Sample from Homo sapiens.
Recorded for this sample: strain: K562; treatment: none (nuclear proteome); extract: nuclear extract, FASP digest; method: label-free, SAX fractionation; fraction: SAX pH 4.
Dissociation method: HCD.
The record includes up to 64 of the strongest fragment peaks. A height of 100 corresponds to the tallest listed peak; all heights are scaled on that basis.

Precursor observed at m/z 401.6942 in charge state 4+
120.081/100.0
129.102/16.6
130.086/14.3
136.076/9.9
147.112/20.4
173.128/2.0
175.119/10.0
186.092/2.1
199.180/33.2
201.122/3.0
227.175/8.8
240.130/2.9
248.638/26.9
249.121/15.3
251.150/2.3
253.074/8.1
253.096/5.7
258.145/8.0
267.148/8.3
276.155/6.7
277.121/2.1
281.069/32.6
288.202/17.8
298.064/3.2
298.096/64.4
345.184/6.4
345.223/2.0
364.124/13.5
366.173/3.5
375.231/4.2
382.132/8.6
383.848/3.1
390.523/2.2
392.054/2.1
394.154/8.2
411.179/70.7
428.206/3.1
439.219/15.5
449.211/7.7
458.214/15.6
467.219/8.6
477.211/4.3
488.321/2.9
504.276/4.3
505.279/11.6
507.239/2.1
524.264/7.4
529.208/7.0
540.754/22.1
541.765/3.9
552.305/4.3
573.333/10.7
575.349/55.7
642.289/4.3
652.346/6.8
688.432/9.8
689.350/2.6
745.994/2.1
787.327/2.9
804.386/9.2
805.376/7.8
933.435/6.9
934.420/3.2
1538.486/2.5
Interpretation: C(+57.02)HLIFEDHIYEK (prob. 99%)
Mods: carbamidomethylation on C1
Calculated monoisotopic mass: 1602.7501 Da
Protein match: Adrenodoxin, mitochondrial (FDX1, P10109)
Location: 115-126
Observed mass: 1602.748 Da
Stretches of unproven order: C1-H2
Peak assignments:
120.081,imm F
129.102,y_1-H2O
130.086,y_1-NH3
136.076,imm Y
147.112,y_1
199.180,LI-CO internal
227.175,LI internal
251.150,HL internal
258.145,y_2-H2O
276.155,y_2
298.096,b_2
345.184,y_5++
364.124,EDH-H2O internal
382.132,EDH internal
411.179,b_3
439.219,y_3
467.219,y_7++
524.264,b_4
540.754,y_8++
552.305,y_4
804.386,y_6
933.435,y_7